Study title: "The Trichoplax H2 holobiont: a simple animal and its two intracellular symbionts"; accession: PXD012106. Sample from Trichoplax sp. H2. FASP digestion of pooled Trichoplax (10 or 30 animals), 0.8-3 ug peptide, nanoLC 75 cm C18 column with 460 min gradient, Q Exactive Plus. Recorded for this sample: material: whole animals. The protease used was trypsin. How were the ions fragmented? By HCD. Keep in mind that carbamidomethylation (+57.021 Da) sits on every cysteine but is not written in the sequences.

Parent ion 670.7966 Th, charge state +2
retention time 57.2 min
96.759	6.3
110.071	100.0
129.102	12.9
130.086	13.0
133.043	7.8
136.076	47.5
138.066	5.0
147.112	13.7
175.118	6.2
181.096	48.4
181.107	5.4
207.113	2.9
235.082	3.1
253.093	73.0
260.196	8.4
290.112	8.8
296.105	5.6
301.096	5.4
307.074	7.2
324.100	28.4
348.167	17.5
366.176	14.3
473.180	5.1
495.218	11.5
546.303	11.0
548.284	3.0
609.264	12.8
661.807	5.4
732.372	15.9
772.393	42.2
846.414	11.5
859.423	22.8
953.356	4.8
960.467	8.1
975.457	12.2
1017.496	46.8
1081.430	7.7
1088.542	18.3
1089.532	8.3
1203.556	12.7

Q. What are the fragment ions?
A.
ion	m/z
immonium Y	136.076
y10	1017.496
y7	772.393
b2	324.100
y8	859.423
y5	546.303
y9	960.467
immonium C(cam)	133.043
y1	175.118
a2	296.105

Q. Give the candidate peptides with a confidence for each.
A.
#1 YCGTSPESGNIR [0.99]
Probable second peptide in the scan: HDIENPSCQIK, charge 2, m/z 670.82; its peaks: y1 147.112, b2 253.093, y2 260.196, b3 366.176, b4 495.218, y4 548.284, b5 609.264, y6 732.372, y7 846.414, y8 975.457, b9 1081.430, y9 1088.542